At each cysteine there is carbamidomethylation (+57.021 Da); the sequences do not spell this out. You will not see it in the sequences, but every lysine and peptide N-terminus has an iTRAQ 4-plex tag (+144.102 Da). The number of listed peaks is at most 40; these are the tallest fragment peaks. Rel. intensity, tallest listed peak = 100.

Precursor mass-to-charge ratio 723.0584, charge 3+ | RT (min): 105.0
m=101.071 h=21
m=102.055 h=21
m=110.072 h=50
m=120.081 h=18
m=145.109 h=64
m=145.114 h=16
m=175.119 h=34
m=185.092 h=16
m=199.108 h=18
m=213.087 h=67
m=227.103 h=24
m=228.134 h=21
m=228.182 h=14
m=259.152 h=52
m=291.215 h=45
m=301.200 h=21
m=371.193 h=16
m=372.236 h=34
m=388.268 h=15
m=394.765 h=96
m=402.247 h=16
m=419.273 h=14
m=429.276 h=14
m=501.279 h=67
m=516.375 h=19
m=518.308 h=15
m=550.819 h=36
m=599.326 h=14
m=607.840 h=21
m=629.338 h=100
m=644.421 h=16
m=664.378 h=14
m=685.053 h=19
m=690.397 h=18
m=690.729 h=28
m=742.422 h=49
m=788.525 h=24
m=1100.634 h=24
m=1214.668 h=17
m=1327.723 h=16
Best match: NLEQILNGGES(+79.97)PKQK - 99%
Molecular formula: C82[13C]9H156N24[15N]3O31P
Mass error: +5.6 ppm
Matched intensity: 67%
Cleavages seen: 8 of 14
From protein: Striatin-3 (Strn3, Q9ERG2)
Residues: 219-233
Protein's organism: Mus musculus
Measured neutral mass: 2166.153 Da
Labelled peaks: 291.215 [y1+], 419.273 [y2+], 788.525 [y4+], 394.765 [y4++], 259.152 [b1+], 372.236 [b2+], 501.279 [b3+], 629.338 [b4+], 742.422 [b5+], 402.247 [y2-NH3+], 429.276 [y5-H3PO4++], 1100.634 [y8-H3PO4+], 550.819 [y8-H3PO4++], 1214.668 [y9-H3PO4+], 607.840 [y9-H3PO4++], 664.378 [y10-H3PO4++], 690.397 [parent-H3PO4+++], 228.134 [internal-LN], 371.193 [internal-LEQ], 101.071 [imm(Q)], 102.055 [imm(E)], 145.109 [tag ion], 690.729 [parent-H3PO4+++ isotope]

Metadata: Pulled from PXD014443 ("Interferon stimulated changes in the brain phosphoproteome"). This sample is of Mus musculus origin. Experimental condition: material: primary astrocytes; extract: singly phosphorylated peptides; fraction: 2. Proteolysis was carried out with trypsin. MS used: Q Exactive.